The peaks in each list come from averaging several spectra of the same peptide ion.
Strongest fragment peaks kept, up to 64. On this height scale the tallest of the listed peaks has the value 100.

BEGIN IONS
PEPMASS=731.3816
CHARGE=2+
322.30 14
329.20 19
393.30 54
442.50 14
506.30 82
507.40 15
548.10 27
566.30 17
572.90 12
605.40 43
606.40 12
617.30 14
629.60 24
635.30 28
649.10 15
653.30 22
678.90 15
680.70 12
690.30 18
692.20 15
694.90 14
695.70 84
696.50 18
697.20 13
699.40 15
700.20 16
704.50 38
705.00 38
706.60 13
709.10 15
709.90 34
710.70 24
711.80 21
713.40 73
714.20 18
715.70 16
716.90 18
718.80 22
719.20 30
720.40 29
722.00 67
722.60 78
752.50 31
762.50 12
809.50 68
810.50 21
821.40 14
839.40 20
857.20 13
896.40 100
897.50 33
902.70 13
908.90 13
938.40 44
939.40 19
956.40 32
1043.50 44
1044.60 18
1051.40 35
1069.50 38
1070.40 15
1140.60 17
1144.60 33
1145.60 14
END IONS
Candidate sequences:
1. GFLTFSGFVIAM(+15.99)R (confident, 99%)
Modifications: oxidation on M12
Chemical formula: C69H104N16O17S
Theoretical neutral mass: 1460.7486 Da
Bond coverage: 10 of 12
Protein: Uncharacterized calcium-binding protein C800.10c (SPBC800.10c, Q9HGL2)
Fragment assignments: {"322.30": "y2", "393.30": "y3", "506.30": "y4", "507.40": "y4 iso1", "566.30": "b5", "572.90": "y10²⁺", "605.40": "y5", "606.40": "y5 iso1", "629.60": "y11²⁺", "635.30": "b6-H2O", "653.30": "b6", "722.60": "parent-H2O²⁺", "752.50": "y6", "809.50": "y7", "810.50": "y7 iso1", "839.40": "b8-H2O", "896.40": "y8", "897.50": "y8 iso1", "956.40": "b9", "1043.50": "y9", "1044.60": "y9 iso1", "1069.50": "b10", "1070.40": "b10 iso1", "1140.60": "b11", "1144.60": "y10", "1145.60": "y10 iso1"}

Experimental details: Source organism: Schizosaccharomyces pombe. Peptide fragmentation: CID. Fragments were measured at unit resolution, so match them within 0.5 m/z.